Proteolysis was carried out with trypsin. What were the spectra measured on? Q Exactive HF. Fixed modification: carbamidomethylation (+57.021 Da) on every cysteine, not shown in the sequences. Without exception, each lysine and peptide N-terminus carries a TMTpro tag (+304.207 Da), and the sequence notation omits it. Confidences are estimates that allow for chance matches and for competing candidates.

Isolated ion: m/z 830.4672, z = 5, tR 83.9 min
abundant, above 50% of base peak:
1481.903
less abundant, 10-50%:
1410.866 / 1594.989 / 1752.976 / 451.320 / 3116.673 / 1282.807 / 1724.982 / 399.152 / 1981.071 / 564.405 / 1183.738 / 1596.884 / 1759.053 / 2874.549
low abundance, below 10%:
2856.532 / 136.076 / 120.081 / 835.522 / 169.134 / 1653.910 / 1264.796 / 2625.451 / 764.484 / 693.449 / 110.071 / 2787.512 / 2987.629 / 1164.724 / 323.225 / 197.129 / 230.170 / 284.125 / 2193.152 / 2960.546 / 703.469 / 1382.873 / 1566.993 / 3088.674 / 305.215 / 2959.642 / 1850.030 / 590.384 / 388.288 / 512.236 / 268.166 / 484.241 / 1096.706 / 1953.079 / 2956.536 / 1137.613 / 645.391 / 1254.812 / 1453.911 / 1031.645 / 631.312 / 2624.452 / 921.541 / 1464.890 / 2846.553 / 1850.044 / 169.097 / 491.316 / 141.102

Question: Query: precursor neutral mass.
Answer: 4147.300 Da, calculated as (m/z − 1.00728) × 5.

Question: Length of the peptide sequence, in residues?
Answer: Residues: 30.

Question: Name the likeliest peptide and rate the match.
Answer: SVVLMSHLGRPDGVPMPDKYSLEPVAAELK (prob. 99%)

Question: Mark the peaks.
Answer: b14 = 1752.976, y1 = 451.320, a14 = 1724.982, b16 = 1981.071, y2 = 564.405, b12 = 1596.884, immonium Y = 136.076, y5 = 835.522, b13 = 1653.910, b19 = 2625.451, y4 = 764.484, y3 = 693.449, immonium H = 110.071, b18 = 2193.152, b4 = 703.469, whole tag = 305.215, y22-H2O = 2959.642, b15 = 1850.030, b3 = 590.384, internal PVA = 268.166, a16 = 1953.079, internal PDK = 645.391, y7 = 1031.645, b6 = 921.541, b2 = 491.316

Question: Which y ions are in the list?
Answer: y1, y2, y3, y4, y5 and y7.

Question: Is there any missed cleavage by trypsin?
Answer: Yes, 1; the enzyme did not cut after K19.